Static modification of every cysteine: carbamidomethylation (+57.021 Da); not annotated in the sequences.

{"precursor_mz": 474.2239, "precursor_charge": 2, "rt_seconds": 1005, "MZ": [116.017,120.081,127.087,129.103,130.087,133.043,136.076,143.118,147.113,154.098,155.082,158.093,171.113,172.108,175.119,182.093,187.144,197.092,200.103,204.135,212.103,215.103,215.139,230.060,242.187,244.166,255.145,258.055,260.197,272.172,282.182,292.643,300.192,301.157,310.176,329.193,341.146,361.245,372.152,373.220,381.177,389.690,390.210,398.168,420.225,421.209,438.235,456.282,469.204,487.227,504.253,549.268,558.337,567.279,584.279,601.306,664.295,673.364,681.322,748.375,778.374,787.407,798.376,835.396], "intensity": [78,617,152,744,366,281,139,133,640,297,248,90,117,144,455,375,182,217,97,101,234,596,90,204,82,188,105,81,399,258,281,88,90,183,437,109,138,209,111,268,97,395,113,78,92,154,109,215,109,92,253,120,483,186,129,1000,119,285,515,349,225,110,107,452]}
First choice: CNDGKTPR (confidence 0.99)
PTMs: only the fixed ones
Explained intensity: 16%
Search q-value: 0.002
Observed mass: 946.433 Da
Cleavage: one end was not made by the enzyme
Peak labels: a1 = 133.043; y1-NH3 = 158.093; y1 = 175.119; y2-NH3 = 255.145; b2-NH3 = 258.055; y2 = 272.172; y3 = 373.220; y5 = 558.337; y6 = 673.364; y7 = 787.407

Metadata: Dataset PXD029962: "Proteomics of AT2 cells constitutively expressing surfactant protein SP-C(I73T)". Sampled organism(s): Mus musculus. Sample conditions: strain: C57BL/6J; material: isolated lung alveolar type 2 cells; genotype: wild type (WT/CreERT). Proteins were subjected to digestion with trypsin. How were the spectra acquired? On Q Exactive HF, using HCD.